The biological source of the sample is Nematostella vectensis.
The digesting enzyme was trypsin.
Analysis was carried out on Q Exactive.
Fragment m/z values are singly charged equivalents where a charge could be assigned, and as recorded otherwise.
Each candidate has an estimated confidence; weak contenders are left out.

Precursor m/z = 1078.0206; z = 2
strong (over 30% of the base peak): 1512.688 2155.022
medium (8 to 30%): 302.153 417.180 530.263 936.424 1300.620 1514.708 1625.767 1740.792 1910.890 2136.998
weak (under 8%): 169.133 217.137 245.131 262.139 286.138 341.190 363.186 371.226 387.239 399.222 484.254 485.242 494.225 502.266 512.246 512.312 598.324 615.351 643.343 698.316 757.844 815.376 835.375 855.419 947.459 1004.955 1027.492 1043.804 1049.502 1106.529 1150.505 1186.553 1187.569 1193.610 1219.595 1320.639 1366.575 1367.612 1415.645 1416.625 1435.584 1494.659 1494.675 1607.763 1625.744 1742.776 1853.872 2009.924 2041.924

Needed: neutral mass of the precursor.
It is 2154.027 Da, since (m/z − 1.00728) × 2 gives that value.

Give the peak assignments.
262.139 = y2 +DK, 363.186 = y3 +T, 494.225 = y4 +M, 698.316 = y6 +GF, 835.375 = y7 +H, 936.424 = y8 +T, 1049.502 = y9 +L, 1186.553 = y10 +H, 1300.620 = y12 +GG, 1415.645 = y13 +D, 1512.688 = y14 +P, 1625.767 = y15 +L, 1740.792 = y16 +D, 1853.872 = y17 +L, 1910.890 = y18 +G, 2041.924 = y19 +M, 245.131 = b2 +IM, 302.153 = b3 +G, 530.263 = b5 +LD, 643.343 = b6 +L, 855.419 = b8 +PD, 1106.529 = b11 +GGH, 1219.595 = b12 +L, 1320.639 = b13 +T, 947.459 = b18²⁺, 1004.955 = b19²⁺ +D, 1494.675 = y14-H2O, 1607.763 = y15-H2O, 512.246 = b5-H2O, 217.137 = a2, 502.266 = a5, 615.351 = a6, 2155.022 = precursor, 286.138 = GLD internal, 399.222 = GLDL internal, 417.180 = MGLD internal

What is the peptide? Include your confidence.
IMGLDLPDGGHLTHGFMTDK
Confidence: confident
Alternatives: none close

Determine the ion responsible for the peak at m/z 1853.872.
Identity of m/z 1853.872: y17 - the last 17 residues (LDLPDGGHLTHGFMTDK), charge 1+.

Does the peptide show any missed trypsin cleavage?
It has none.